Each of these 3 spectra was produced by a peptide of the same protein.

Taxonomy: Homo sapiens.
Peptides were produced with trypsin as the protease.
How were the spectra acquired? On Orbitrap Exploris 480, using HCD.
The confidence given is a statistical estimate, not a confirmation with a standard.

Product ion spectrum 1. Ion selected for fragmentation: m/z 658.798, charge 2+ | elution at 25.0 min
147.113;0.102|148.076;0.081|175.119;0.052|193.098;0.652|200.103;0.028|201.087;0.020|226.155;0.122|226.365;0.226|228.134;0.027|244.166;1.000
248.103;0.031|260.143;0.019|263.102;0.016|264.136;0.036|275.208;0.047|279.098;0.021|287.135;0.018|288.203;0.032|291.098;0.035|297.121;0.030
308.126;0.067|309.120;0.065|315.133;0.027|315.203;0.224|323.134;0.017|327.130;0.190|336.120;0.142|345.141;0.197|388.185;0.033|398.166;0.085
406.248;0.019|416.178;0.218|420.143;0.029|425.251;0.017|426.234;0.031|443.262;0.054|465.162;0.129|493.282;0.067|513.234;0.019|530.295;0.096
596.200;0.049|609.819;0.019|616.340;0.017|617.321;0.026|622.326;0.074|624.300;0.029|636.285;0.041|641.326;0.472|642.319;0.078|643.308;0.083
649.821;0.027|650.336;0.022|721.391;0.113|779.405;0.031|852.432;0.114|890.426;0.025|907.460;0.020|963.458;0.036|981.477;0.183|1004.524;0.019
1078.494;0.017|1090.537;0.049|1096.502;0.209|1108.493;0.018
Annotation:
mz,ion
147.113,y1 +K
275.208,y2 +K
406.248,y3 +M
493.282,y4 +S
622.326,y5 +E
721.391,y6 +V
852.432,y7 +M
981.477,y8 +E
1096.502,y9 +D
336.120,b2 +[+57.0215]-YD
465.162,b3 +E
596.200,b4 +M
963.458,y8-H2O
1078.494,y9-H2O
193.098,a1
308.126,a2
Top candidate: [+57.0215]-YDEMVESMKK
Posterior probability: 85%
Competing matches: none

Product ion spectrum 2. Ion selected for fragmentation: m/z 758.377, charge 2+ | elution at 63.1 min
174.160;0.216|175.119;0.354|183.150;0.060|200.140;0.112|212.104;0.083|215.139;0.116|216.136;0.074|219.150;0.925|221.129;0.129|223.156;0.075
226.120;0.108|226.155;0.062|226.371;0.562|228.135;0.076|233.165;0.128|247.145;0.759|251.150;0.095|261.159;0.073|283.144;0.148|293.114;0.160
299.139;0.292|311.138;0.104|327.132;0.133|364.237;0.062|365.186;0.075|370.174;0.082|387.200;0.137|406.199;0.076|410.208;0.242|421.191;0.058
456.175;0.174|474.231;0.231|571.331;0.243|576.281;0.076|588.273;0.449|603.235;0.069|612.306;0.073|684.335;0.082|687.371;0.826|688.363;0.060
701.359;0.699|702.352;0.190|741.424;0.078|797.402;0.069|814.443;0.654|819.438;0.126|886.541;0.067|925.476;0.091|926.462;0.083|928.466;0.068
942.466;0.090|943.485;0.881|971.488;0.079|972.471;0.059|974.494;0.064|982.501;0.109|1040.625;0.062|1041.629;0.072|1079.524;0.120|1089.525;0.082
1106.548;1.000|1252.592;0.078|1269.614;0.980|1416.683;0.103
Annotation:
mz,ion
175.119,y1 +R
387.200,y3 +PD
474.231,y4 +S
588.273,y5 +N
701.359,y6 +L
814.443,y7 +I
943.485,y8 +E
1106.548,y9 +Y
1269.614,y10 +Y
1416.683,y11 +F
247.145,b2 +VF
410.208,b3 +Y
370.174,y3-NH3
684.335,y6-NH3
925.476,y8-H2O
926.462,y8-NH3
1089.525,y9-NH3
1252.592,y10-NH3
219.150,a2
200.140,int. LN-CO
228.135,int. LN
283.144,int. FY-CO
293.114,int. YE
299.139,int. YY-CO
311.138,int. FY
327.132,int. YY
406.199,int. YEI
456.175,int. YYE
Top candidate: VFYYEILNSPDR
Posterior probability: 99%
Competing matches: none

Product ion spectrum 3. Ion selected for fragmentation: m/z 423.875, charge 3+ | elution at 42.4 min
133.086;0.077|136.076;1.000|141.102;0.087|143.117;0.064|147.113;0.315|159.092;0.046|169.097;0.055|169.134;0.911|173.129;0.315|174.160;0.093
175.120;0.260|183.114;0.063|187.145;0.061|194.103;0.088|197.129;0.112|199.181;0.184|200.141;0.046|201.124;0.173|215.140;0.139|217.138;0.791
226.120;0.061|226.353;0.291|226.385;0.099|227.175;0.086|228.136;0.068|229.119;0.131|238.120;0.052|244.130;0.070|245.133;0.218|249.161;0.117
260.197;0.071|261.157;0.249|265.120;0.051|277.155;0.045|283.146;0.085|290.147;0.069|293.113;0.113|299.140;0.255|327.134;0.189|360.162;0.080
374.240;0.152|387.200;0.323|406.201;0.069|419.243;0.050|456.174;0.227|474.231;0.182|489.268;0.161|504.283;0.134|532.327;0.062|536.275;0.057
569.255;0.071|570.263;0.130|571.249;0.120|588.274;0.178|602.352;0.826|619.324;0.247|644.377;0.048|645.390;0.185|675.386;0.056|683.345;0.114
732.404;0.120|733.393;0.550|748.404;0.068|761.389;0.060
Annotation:
mz,ion
175.120,y1 +R
290.147,y2 +D
387.200,y3 +P
194.103,y3++
474.231,y4 +S
588.274,y5 +N
327.134,b2 +YY
456.174,b3 +E
569.255,b4 +I
570.263,y5-H2O
571.249,y5-NH3
683.345,y6-H2O
299.140,a2
406.201,int. YEI
136.076,immonium Y
Top candidate: YYEILNSPDR
Posterior probability: 99%
Competing matches: none

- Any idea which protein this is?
  14-3-3 protein epsilon (YWHAE, P62258).

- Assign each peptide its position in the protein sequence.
  YDEMVESMKK (20-29), VFYYEILNSPDR (179-190), YYEILNSPDR (181-190).

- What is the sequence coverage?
  22 out of 255 residues (9%).